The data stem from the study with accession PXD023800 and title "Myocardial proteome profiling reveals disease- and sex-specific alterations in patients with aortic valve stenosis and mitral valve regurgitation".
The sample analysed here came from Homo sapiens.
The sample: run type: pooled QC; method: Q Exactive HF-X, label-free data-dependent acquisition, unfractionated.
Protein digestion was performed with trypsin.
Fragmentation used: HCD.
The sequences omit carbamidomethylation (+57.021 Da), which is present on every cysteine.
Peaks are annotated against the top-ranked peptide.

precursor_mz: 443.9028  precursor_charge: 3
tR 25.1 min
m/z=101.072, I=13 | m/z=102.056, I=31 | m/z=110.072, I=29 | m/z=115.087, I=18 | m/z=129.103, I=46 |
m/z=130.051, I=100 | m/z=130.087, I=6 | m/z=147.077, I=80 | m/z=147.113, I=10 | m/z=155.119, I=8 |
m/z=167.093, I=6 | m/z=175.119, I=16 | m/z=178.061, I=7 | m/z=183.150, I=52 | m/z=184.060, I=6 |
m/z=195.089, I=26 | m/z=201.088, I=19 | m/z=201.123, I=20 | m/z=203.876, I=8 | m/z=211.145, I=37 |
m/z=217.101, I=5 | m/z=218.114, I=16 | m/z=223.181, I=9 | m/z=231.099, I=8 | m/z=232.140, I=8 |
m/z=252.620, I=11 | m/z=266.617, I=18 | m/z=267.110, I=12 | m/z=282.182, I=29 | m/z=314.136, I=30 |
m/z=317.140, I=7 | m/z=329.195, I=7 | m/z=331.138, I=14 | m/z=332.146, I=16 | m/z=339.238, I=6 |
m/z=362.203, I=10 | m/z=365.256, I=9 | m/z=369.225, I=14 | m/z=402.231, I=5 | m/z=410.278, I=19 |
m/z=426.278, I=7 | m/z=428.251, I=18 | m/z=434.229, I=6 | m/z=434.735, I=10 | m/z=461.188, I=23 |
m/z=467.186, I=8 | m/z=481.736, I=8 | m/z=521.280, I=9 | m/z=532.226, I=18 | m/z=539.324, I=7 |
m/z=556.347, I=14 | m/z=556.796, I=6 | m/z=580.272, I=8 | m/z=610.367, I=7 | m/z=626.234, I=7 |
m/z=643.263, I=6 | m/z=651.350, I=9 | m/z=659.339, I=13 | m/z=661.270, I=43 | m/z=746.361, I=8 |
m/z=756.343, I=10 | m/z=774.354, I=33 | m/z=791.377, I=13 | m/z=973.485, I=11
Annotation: y1 147.08, y2 218.11, y4 428.25, y5 556.35, b2 195.09, b3 332.15, b4 461.19, b4++ 231.10, b5 532.23, b5++ 266.62, b6 661.27, b6++ 331.14, b7 774.35, b10++ 556.80, y1-NH3 130.05, y2-NH3 201.09, y5-NH3 539.32, b3-H2O 314.14, b6-H2O 643.26, b7-H2O 756.34, a2 167.09, a7 746.36, PL-CO internal 183.15, PL internal 211.15, HE internal 267.11, PLA internal 282.18, IKP internal 339.24, KPLA internal 410.28, HEAE internal 467.19, immonium Q 101.07, immonium E 102.06, immonium H 110.07
Assignment: GHHEAEIKPLAQ (tentative, 50%); else GHHEAELKPLAQ (tentative, 50%)
The I/L forms fit the peaks equally well.